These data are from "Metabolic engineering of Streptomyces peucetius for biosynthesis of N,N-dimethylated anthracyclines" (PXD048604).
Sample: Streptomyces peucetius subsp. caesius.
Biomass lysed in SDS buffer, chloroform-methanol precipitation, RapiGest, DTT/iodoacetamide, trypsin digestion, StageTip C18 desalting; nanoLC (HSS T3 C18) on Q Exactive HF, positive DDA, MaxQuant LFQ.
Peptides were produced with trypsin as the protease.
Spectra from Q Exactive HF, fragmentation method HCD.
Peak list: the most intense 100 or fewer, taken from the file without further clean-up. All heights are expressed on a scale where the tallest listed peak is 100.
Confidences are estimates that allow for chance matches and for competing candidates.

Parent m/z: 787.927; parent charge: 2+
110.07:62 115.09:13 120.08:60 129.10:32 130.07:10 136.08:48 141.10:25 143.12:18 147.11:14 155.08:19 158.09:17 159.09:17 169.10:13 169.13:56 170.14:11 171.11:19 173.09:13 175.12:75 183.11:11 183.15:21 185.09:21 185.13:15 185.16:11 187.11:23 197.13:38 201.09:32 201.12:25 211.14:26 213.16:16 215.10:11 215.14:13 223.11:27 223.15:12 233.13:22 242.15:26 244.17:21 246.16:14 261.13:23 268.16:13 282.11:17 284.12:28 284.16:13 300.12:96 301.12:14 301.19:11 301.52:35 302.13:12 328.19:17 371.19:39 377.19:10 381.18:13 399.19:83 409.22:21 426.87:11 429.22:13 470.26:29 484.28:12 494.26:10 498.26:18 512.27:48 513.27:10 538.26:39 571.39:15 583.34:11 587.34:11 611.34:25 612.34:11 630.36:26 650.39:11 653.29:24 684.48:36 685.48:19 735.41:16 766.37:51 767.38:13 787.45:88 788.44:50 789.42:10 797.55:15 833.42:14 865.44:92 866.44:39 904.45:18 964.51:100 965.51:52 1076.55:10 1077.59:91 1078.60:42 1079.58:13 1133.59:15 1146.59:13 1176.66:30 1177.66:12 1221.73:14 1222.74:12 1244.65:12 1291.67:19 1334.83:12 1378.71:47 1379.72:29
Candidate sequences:
- VPSDVLVVLDEAYR	0.99
Modified residues: none
Chemical formula: C71H115N17O23
Monoisotopic mass: 1573.8352 Da
Protein match: Aromatic amino acid aminotransferase (hisC, A0ABY6I8B5)
Organism: Streptomyces peucetius
Precursor neutral mass: 1573.839 Da
Fragment assignments: 136.08 imm Y; 158.09 y1-NH3; 169.13 a2; 170.14 a2 iso1; 175.12 y1; 197.13 b2; 282.11 internal PSD-H2O; 284.12 internal SDV-H2O; 284.16 b3; 300.12 internal PSD; 301.12 internal PSD iso1; 302.13 internal SDV; 328.19 internal DVL; 371.19 a4; 381.18 b4-H2O; 399.19 b4; 409.22 y3; 470.26 a5; 498.26 b5; 512.27 internal PSDVL; 538.26 y4; 583.34 a6; 611.34 b6; 612.34 b6 iso1; 653.29 y5; 766.37 y6; 767.38 y6 iso1; 865.44 y7; 866.44 y7 iso1; 964.51 y8; 965.51 y8 iso1; 1077.59 y9; 1078.60 y9 iso1; 1176.66 y10; 1177.66 y10 iso1; 1291.67 y11; 1378.71 y12; 1379.72 y12 iso1